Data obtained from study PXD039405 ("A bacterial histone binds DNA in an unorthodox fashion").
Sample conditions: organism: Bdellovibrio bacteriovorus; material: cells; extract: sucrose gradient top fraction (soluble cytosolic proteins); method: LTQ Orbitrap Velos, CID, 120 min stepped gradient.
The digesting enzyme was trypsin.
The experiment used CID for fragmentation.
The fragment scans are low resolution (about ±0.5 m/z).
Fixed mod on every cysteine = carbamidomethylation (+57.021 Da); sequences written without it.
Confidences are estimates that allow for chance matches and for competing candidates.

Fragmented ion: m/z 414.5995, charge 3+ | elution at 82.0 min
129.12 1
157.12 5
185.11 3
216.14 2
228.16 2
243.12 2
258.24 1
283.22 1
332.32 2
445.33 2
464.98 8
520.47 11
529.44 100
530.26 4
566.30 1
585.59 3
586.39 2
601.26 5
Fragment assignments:
464.98,y8 2+
529.44,y9 2+
185.11,b2
520.47,y9-H2O 2+
157.12,a2
Candidates, best first:
* AIESLQVIIKK - fairly confident, 90%
Modifications: none; Precursor error: +1.0 ppm; Intensity explained: 81%; Cleavages seen: 2 of 10; Protein's organism: Bdellovibrio bacteriovorus; Measured neutral mass: 1240.777 Da; Order not fixed by the main ion series: A1-I2, S4-K11